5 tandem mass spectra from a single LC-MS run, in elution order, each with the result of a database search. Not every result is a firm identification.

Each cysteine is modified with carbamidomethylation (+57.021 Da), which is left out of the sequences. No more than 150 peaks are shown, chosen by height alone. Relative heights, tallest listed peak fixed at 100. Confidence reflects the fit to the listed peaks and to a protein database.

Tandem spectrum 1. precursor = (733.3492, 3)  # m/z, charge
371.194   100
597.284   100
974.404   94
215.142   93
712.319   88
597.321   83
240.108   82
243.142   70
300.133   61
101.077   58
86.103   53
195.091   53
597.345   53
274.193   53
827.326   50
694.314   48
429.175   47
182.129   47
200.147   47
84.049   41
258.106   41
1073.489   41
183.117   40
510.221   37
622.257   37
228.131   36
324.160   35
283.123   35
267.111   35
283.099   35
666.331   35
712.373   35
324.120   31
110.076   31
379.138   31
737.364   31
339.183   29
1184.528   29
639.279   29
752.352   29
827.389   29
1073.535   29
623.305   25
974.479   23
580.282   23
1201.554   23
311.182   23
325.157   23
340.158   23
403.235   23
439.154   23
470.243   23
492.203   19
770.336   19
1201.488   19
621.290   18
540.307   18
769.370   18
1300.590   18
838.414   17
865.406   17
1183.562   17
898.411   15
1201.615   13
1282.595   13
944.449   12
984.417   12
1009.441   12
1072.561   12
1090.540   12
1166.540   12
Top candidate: IEQVNGQEVQVFDN[Deamidated]GHEVR (very high, 99%)
Precursor neutral mass: 2197.026 Da
Peak labels:
274.19 → y2
403.24 → y3
540.31 → y4
597.32 → y5
712.32 → y6
827.39 → y7
974.40 → y8
1073.49 → y9
1201.55 → y10
1300.59 → y11
243.14 → b2
371.19 → b3
470.24 → b4
769.37 → b7
898.41 → b8
580.28 → y5-NH3
694.31 → y6-H2O
1183.56 → y10-H2O
1184.53 → y10-NH3
1282.60 → y11-H2O
770.34 → y13-H2O^2
623.31 → b6-H2O
752.35 → b7-NH3
215.14 → a2
300.13 → int(NGQ)
429.18 → int(NGQE)
439.15 → int(N[Deamidated]GHE)

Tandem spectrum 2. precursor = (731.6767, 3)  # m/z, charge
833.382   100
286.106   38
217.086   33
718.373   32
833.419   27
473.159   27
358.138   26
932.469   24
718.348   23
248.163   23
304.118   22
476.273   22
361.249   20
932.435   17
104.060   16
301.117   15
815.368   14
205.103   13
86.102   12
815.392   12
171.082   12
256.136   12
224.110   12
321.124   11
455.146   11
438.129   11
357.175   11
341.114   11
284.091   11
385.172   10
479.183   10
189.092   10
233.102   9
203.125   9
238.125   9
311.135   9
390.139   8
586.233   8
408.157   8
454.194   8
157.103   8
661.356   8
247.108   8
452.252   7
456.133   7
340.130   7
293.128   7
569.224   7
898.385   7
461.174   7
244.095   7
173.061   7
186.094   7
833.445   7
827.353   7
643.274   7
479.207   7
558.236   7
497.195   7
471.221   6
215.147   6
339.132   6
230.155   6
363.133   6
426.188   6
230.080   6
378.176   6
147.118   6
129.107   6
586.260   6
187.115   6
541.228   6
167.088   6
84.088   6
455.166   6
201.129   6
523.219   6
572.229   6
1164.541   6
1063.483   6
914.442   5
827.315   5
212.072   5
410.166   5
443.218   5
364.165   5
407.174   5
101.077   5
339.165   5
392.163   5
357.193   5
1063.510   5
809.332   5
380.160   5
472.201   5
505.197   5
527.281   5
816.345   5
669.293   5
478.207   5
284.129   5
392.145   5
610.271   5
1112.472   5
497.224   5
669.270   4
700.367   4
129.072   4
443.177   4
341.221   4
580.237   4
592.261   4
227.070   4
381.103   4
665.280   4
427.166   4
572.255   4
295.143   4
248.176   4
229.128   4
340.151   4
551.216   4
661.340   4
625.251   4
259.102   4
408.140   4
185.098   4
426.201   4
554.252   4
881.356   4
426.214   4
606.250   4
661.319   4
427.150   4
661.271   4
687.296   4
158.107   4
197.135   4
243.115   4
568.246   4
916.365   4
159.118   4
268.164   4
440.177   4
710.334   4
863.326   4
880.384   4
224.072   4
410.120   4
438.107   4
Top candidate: TDSVSNGPSALTMVN[Deamidated]GGQDLTK (very high, 99%)
Precursor neutral mass: 2192.008 Da
Peak labels:
147.12 → y1
248.16 → y2
361.25 → y3
476.27 → y4
661.36 → y6
718.37 → y7
833.38 → y8
932.47 → y9
1063.51 → y10
1164.54 → y11
718.35 → y14^2
217.09 → b2
304.12 → b3
661.27 → b7
230.16 → y2-H2O
700.37 → y7-H2O
815.39 → y8-H2O
816.35 → y8-NH3
914.44 → y9-H2O
286.11 → b3-H2O
385.17 → b4-H2O
472.20 → b5-H2O
586.26 → b6-H2O
643.27 → b7-H2O
827.35 → b9-H2O
898.39 → b10-H2O
189.09 → a2
230.08 → int(N[Deamidated]GG)
244.10 → int(QD)
259.10 → int(SNG)
301.12 → int(GQD)
357.18 → int(QDL)
358.14 → int(N[Deamidated]GGQ)

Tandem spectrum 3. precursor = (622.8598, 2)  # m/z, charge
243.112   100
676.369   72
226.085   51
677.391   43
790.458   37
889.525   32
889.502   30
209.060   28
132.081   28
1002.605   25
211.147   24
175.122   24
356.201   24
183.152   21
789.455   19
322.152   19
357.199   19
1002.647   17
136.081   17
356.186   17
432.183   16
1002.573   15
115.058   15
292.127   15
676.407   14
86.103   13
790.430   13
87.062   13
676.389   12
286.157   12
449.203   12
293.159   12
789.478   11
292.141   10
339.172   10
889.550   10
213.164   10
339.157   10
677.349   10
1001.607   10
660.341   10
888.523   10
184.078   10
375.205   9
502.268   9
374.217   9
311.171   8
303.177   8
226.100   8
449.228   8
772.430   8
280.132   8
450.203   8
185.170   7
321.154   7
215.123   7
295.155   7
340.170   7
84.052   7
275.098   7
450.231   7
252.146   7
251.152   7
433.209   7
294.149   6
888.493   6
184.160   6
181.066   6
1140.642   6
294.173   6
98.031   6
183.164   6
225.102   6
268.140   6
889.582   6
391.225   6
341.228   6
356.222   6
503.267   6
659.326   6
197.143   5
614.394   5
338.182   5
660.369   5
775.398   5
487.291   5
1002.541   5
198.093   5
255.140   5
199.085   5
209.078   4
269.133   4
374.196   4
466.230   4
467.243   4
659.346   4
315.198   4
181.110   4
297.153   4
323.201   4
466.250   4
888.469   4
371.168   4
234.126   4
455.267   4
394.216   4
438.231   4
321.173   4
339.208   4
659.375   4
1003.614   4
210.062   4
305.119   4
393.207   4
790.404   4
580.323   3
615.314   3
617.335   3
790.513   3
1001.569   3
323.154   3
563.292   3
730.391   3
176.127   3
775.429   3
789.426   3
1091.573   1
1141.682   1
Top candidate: NQLVIPIYQR with an M+1 precursor (very high, 99%)
Precursor neutral mass: 1243.705 Da (M+1 peak)
Peak labels:
175.12 → y1
303.18 → y2
466.25 → y3
676.37 → y5
789.46 → y6
888.52 → y7
1001.61 → y8
243.11 → b2
356.19 → b3
455.27 → b4
286.16 → y2-NH3
449.20 → y3-NH3
659.35 → y5-NH3
772.43 → y6-NH3
225.10 → b2-H2O
226.09 → b2-NH3
338.18 → b3-H2O
339.17 → b3-NH3
438.23 → b4-NH3
487.29 → int(IPIY)
502.27 → int(PIYQ)
176.13 → y1+i
503.27 → int(PIYQ)+i
660.34 → y5-NH3+i
889.53 → y7+i
1002.61 → y8+i
1003.61 → y8+2i

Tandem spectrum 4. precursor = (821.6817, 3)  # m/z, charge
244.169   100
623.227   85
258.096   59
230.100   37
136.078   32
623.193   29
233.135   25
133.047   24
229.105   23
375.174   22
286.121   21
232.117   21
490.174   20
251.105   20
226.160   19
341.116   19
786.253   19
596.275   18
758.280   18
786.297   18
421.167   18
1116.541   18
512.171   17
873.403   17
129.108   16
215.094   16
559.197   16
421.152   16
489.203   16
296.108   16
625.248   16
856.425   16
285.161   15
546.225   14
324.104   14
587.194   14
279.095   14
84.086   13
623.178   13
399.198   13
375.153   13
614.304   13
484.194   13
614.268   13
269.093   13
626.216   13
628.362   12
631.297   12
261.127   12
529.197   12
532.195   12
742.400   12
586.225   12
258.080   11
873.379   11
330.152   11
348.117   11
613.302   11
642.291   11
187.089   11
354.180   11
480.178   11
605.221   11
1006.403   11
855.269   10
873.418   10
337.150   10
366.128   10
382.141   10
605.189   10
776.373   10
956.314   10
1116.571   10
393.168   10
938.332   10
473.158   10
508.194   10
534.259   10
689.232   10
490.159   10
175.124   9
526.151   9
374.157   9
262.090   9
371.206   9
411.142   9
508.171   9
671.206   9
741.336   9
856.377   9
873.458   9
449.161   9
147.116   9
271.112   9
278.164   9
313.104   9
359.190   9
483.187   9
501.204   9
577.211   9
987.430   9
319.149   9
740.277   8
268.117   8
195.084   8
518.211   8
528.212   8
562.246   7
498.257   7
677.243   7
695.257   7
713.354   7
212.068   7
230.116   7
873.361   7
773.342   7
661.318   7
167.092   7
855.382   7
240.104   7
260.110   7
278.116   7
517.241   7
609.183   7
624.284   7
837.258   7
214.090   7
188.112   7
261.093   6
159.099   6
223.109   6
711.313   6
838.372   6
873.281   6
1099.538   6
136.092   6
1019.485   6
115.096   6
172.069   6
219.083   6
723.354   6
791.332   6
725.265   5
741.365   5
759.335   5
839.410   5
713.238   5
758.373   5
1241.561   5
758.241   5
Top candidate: PCYSDYSTCVNPYNNGLVDPK (very high, 99%)
Precursor neutral mass: 2462.023 Da
Peak labels:
147.12 → y1
244.17 → y2
359.19 → y3
628.36 → y6
742.40 → y7
856.43 → y8
1019.49 → y9
1116.57 → y10
839.41 → y15^2
258.10 → b2
421.15 → b3
508.19 → b4
623.23 → b5
786.30 → b6
873.28 → b7
226.16 → y2-H2O
1099.54 → y10-NH3
490.17 → b4-H2O
605.19 → b5-H2O
855.27 → b7-H2O
956.31 → b8-H2O
230.10 → a2
393.17 → a3
758.28 → a6
285.16 → int(NGL)
286.12 → int(NNG)
348.12 → int(YSD-H2O)
366.13 → int(YSD)
374.16 → int(CVN)
375.17 → int(NPY)
399.20 → int(NNGL)
411.14 → int(CYS)
529.20 → int(YSDY)
133.05 → C(cam) immonium
136.08 → Y immonium

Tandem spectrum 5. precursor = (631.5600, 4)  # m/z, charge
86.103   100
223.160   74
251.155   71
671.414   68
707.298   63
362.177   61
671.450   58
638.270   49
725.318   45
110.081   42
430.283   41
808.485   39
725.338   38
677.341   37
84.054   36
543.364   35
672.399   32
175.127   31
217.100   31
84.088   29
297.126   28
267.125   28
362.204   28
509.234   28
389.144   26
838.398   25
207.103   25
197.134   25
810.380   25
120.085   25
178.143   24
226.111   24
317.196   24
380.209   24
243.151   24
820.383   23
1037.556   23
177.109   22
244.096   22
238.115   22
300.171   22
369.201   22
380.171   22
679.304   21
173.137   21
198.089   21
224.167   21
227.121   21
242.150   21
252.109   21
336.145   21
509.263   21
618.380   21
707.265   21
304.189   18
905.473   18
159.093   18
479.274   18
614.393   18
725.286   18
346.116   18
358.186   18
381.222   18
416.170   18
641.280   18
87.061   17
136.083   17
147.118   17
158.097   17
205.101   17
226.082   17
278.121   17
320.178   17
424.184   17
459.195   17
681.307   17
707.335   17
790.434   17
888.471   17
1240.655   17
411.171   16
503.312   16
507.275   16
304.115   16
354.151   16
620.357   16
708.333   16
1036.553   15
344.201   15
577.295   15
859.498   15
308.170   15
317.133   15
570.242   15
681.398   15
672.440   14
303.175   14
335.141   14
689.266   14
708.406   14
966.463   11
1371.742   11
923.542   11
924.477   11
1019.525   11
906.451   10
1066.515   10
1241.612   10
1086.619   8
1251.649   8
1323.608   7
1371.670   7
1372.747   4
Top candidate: HIEEESLQNAMGFNNHGAILAAR with an M+1 precursor (moderate, 80%); HIEEESLQN[Deamidated]AMGFNNHGAILAAR (very low, 5%)
Precursor neutral mass: 2522.211 Da (M+1 peak)
Peak labels, assuming the first:
317.20 → y3
430.28 → y4
543.36 → y5
614.39 → y6
671.41 → y7
808.49 → y8
308.17 → y9^3
1036.55 → y10
1240.66 → y12
1371.67 → y13
251.16 → b2
380.21 → b3
509.23 → b4
638.27 → b5
725.32 → b6
838.40 → b7
966.46 → b8
158.10 → y1-NH3
300.17 → y3-NH3
905.47 → y9-NH3
1019.53 → y10-NH3
362.18 → b3-H2O
707.30 → b6-H2O
354.15 → b6-H2O^2
820.38 → b7-H2O
223.16 → a2
242.15 → int(GAI)
317.13 → int(NAM)
336.15 → int(MGF)
380.17 → int(NHGA)
224.17 → a2+i
1037.56 → y10+i

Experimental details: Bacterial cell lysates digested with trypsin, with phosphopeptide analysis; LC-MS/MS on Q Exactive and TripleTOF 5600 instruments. Conditions of this sample: organism: Helicobacter pylori. The protease used was trypsin.